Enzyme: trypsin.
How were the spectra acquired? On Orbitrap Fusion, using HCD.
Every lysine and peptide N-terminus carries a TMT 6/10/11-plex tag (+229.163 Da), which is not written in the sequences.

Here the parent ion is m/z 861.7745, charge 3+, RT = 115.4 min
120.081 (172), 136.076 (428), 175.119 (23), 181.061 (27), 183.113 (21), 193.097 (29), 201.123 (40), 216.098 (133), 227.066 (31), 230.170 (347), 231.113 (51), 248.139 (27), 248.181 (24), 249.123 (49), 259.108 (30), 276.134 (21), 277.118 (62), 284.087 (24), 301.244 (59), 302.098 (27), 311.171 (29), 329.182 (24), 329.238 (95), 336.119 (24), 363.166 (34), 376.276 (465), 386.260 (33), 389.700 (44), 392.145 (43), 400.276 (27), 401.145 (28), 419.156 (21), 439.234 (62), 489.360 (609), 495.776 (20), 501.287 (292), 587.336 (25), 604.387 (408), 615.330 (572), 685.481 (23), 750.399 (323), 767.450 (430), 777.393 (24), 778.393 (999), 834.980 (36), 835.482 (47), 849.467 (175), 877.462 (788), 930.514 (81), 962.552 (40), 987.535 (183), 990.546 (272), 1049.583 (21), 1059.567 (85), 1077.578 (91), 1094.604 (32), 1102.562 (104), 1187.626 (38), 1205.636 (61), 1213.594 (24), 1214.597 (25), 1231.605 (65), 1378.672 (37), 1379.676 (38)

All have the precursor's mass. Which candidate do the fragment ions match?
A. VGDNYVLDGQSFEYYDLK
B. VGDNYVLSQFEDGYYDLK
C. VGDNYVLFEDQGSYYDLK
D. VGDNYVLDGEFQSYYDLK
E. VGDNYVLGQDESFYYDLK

Candidate B, VGDNYVLSQFEDGYYDLK.

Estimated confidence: very strong, 99%
Matched peaks: 120.081 (immonium F) | 136.076 (immonium Y) | 183.113 (int LS-18) | 201.123 (int LS) | 216.098 (int SQ) | 230.170 (intact tag) | 248.139 (int QF-28) | 249.123 (int FE-28) | 259.108 (int FE-18) | 276.134 (int QF) | 277.118 (int FE) | 284.087 (int EDG-18) | 301.244 (a(1)) | 302.098 (int EDG) | 311.171 (int LSQ-18) | 329.182 (int LSQ) | 329.238 (b(1)) | 336.119 (int DGY) | 363.166 (int SQF) | 376.276 (y(1)) | 386.260 (b(2)) | 392.145 (int FED) | 489.360 (y(2)) | 501.287 (b(3)) | 587.336 (a(4)) | 604.387 (y(3)) | 615.330 (b(4)) | 750.399 (a(5)) | 767.450 (y(4)) | 778.393 (b(5)) | 849.467 (a(6)) | 877.462 (b(6)) | 930.514 (y(5)) | 962.552 (a(7)) | 987.535 (y(6)) | 990.546 (b(7)) | 1049.583 (a(8)) | 1059.567 (b(8)-18) | 1077.578 (b(8)) | 1102.562 (y(7)) | 1187.626 (b(9)-18) | 1205.636 (b(9)) | 1213.594 (y(8)-18) | 1214.597 (y(8)-18 iso1) | 1231.605 (y(8)) | 1378.672 (y(9)) | 1379.676 (y(9) iso1)